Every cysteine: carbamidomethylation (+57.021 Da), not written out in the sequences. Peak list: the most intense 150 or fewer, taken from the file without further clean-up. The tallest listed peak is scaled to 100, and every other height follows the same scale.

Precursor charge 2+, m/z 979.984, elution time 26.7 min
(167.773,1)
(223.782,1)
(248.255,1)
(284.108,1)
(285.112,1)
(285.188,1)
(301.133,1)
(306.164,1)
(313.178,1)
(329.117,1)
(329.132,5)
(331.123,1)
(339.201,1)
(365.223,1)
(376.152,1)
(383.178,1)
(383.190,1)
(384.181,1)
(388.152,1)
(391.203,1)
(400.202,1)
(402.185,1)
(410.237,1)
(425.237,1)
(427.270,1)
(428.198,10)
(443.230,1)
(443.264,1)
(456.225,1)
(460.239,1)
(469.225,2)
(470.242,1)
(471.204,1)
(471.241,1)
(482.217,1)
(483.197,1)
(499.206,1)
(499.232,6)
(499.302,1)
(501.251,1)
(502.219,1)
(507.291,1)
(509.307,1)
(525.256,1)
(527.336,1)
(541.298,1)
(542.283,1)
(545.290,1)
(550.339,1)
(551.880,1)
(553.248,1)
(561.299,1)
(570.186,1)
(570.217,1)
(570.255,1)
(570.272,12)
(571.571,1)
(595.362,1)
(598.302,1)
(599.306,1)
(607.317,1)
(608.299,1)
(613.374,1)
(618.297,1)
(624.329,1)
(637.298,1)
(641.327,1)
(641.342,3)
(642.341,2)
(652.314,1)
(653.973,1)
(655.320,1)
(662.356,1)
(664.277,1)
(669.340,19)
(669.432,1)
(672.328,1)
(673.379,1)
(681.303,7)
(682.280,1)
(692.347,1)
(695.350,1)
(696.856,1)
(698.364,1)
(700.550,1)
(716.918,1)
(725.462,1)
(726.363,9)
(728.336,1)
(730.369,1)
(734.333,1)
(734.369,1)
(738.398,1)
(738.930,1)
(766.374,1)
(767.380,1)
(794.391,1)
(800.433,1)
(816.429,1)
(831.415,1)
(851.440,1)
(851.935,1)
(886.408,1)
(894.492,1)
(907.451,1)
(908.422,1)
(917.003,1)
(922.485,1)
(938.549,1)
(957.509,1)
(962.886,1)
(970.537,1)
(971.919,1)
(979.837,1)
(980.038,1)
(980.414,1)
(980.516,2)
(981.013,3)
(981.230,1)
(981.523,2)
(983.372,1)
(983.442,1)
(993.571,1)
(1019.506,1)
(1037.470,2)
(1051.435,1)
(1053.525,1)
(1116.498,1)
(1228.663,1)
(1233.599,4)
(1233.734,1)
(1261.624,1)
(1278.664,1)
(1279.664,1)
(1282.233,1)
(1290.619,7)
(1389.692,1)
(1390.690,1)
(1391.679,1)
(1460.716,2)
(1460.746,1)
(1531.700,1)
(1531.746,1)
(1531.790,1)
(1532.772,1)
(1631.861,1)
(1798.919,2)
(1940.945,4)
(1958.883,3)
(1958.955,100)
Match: CPAVAAVGPVENLPDYMR
P(correct): 99%
Modified residues: only the fixed ones; Molecular formula: C85H135N23O26S2; Monoisotopic mass: 1957.9390 Da; Backbone bonds with an ion: 14 of 17; Measured neutral mass: 1957.953 Da
Peak identities: a3 301.133 | y2 306.164 | b3 329.132 | int(PAVA) 339.201 | int(PDY) 376.152 | a4 400.202 | b4 428.198 | y3 469.225 | a5 471.241 | b5 499.232 | int(PAVAAV) 509.307 | b6 570.272 | y10-H2O++ 608.299 | y11-NH3++ 637.298 | a7 641.342 | a7 M+1 642.341 | y5-NH3 664.277 | b7 669.340 | y5 681.303 | y12++ 695.350 | a8 698.364 | b8 726.363 | y14++ 766.374 | y6 794.391 | y16++ 851.440 | y16++ M+1 851.935 | a10 894.492 | y7 908.422 | b10 922.485 | y8 1037.470 | y10 1233.599 | b13-NH3 1261.624 | b13 1278.664 | b13 M+1 1279.664 | y11 1290.619 | y12 1389.692 | y12 M+1 1390.690 | y13 1460.716 | y14 1531.746 | y17 1798.919 | parent 1958.955

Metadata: Proteolytic enzyme: trypsin. Spectrometer: timsTOF Pro.